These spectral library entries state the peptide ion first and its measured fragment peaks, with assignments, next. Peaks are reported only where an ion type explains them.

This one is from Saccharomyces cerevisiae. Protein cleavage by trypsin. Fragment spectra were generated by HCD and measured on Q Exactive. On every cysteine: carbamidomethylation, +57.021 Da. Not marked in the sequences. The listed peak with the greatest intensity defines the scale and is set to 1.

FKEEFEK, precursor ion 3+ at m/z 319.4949
x: 74.061 h: 0.010 label: y1 2+
x: 84.044 h: 0.087 label: Imm-E-H2O
x: 84.081 h: 0.446 label: Imm-K-NH3
x: 101.108 h: 0.023 label: Imm-K
x: 102.055 h: 0.104 label: Imm-E
x: 120.081 h: 1.000 label: Imm-F
x: 129.102 h: 0.346 label: y1-H2O
x: 130.085 h: 0.135 label: y1-NH3
x: 147.112 h: 0.183 label: y1
x: 258.142 h: 0.115 label: y2-H2O
x: 276.155 h: 0.035 label: y2
x: 387.199 h: 0.030 label: b3-H2O
x: 388.184 h: 0.019 label: b3-NH3
x: 396.692 h: 0.054 label: y6-NH3 2+
x: 405.206 h: 0.046 label: b3
x: 423.217 h: 0.032 label: y3
x: 534.253 h: 0.011 label: b4
x: 663.299 h: 0.010 label: y5-H2O
x: 681.304 h: 0.037 label: y5
Confidence: confident

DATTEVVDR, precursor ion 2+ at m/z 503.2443
x: 72.081 h: 0.439 label: Imm-V
x: 74.061 h: 0.277 label: Imm-T
x: 84.045 h: 0.230 label: Imm-E-H2O
x: 88.039 h: 0.152 label: a1
x: 102.055 h: 0.126 label: Imm-E
x: 159.076 h: 1.000 label: a2
x: 175.119 h: 0.701 label: y1
x: 187.071 h: 0.687 label: b2
x: 270.108 h: 0.187 label: b3-H2O
x: 273.117 h: 0.081 label: y2-NH3
x: 288.118 h: 0.186 label: b3
x: 290.144 h: 0.169 label: y2
x: 330.167 h: 0.081 label: int. TEV
x: 371.154 h: 0.119 label: b4-H2O
x: 389.213 h: 0.390 label: y3
x: 488.281 h: 0.651 label: y4
x: 599.314 h: 0.083 label: y5-H2O
x: 617.324 h: 0.561 label: y5
x: 718.371 h: 0.604 label: y6
x: 819.416 h: 0.286 label: y7
Confidence: confident

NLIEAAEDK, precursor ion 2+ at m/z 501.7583
x: 84.044 h: 0.039 label: Imm-E-H2O
x: 84.081 h: 0.093 label: Imm-K-NH3
x: 86.096 h: 0.932 label: Imm-L/I
x: 87.055 h: 0.056 label: a1
x: 88.040 h: 0.173 label: Imm-D
x: 102.055 h: 0.032 label: Imm-E
x: 129.102 h: 0.160 label: y1-H2O
x: 130.085 h: 0.054 label: y1-NH3
x: 147.112 h: 0.138 label: y1
x: 199.181 h: 0.157 label: int. LI-CO
x: 200.139 h: 1.000 label: a2
x: 201.088 h: 0.054 label: int. EA
x: 215.137 h: 0.035 label: int. IE-CO
x: 227.174 h: 0.053 label: int. LI
x: 228.135 h: 0.312 label: b2
x: 243.132 h: 0.061 label: int. IE
x: 244.128 h: 0.023 label: y2-H2O
x: 262.138 h: 0.191 label: y2
x: 272.125 h: 0.035 label: int. EAA
x: 316.115 h: 0.026 label: int. AED
x: 341.215 h: 0.097 label: b3
x: 373.172 h: 0.080 label: y3-H2O
x: 387.147 h: 0.025 label: int. AAED
x: 391.182 h: 0.062 label: y3
x: 401.167 h: 0.021 label: int. EAAE
x: 462.216 h: 0.094 label: y4
x: 533.258 h: 0.182 label: y5
x: 644.286 h: 0.080 label: y6-H2O
x: 645.278 h: 0.032 label: y6-NH3
x: 662.296 h: 0.260 label: y6
x: 775.386 h: 0.322 label: y7
Confidence: confident